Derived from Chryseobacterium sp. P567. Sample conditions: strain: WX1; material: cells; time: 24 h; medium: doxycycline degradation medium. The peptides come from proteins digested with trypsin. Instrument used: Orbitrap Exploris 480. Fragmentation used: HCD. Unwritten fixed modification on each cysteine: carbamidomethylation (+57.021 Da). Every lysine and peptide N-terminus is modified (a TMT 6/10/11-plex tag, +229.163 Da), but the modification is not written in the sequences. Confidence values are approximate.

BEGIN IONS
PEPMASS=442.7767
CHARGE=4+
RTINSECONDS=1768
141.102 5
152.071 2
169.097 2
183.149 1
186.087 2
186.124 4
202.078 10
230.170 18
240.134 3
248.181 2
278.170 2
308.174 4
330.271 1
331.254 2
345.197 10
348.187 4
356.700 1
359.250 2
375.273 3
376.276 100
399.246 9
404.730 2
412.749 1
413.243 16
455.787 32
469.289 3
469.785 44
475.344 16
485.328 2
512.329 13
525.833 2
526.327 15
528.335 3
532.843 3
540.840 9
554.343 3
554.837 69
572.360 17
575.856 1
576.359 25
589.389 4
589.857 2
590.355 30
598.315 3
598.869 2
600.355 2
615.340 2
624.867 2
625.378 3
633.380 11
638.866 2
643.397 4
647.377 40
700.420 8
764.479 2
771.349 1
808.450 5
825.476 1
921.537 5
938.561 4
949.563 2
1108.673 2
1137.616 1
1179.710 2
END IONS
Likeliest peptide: DNRPLLIGANVK
Confidence in the match: 99%
Mods: only the fixed ones | Molecular formula: C73[13C]8H140N20[15N]2O21 | Explained intensity: 72% | Cleavages seen: 10 of 11 | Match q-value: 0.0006 | Protein: LD-carboxypeptidase (EU348_19180, A0A411DS46) | Position in protein: 287-298 | Precursor neutral mass: 1767.078 Da | Residues the ladder does not order: N2-R3
Annotated peaks: 376.276 y1, 475.344 y2, 589.389 y3, 345.197 b1, 615.340 b3, 308.174 b3++, 356.700 b4++, 825.476 b5, 413.243 b5++, 938.561 b6, 469.785 b6++, 526.327 b7++, 1108.673 b8, 554.837 b8++, 1179.710 b9, 590.355 b9++, 647.377 b10++, 359.250 y1-NH3, 572.360 y3-NH3, 643.397 y4-NH3, 700.420 y5-NH3, 598.315 b3-NH3, 348.187 b4-NH3++, 808.450 b5-NH3, 404.730 b5-NH3++, 921.537 b6-NH3, 638.866 b10-NH3++, 186.087 int AN, 230.170 intact tag